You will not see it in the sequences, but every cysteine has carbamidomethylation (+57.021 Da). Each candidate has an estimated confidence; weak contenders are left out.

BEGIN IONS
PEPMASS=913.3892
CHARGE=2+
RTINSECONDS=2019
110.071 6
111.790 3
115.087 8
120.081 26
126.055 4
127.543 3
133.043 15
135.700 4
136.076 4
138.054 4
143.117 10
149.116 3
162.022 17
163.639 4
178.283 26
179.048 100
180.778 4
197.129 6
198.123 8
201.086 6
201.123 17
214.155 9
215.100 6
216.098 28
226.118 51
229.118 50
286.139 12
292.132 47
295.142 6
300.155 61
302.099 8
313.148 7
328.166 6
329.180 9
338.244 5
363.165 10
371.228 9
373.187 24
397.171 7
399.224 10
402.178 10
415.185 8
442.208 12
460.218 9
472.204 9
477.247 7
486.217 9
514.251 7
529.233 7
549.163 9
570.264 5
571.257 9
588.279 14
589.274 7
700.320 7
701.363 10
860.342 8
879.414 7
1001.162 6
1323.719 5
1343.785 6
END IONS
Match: VEAVDADCSPQFSQIC - 99%
Modified residues: only the fixed ones | Elemental formula: C75H116N20O29S2 | Calculated monoisotopic mass: 1824.7659 Da | Explained intensity: 71% | Bonds covered: 8 of 15 | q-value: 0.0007 | From protein: Calsyntenin-1 (CLSTN1, O94985) | Protein's organism: Homo sapiens | Order not shown by the fragments: V1-E2, A6-D7, S9-Q14
Fragment ions: immonium F (120.081) | immonium C(cam) (133.043) | y(1) (179.048) | internal PQ-CO (198.123) | internal EA (201.086) | a(2) (201.123) | internal VD (215.100) | internal SQ (216.098) | internal PQ (226.118) | b(2) (229.118) | internal AVD (286.139) | y(2) (292.132) | internal SPQ-H2O (295.142) | b(3) (300.155) | internal DAD (302.099) | internal SPQ (313.148) | internal SQI (329.180) | internal QFS (363.165) | a(4) (371.228) | internal PQF (373.187) | b(4) (399.224) | y(3)-H2O (402.178) | internal EAVD (415.185) | internal SPQF (460.218) | b(5) (514.251) | internal PQFSQ (588.279) | b(7) (700.320) | internal PQFSQI (701.363) | b(8) (860.342)

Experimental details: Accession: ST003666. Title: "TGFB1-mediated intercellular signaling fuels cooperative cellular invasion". The sample was taken from Homo sapiens. Experimental condition: material: conditioned medium; strain: follower subpopulation. The protein sample was treated with trypsin for digestion. Note that the data were acquired on Thermo Orbitrap Fusion Lumos Tribrid with HCD fragmentation.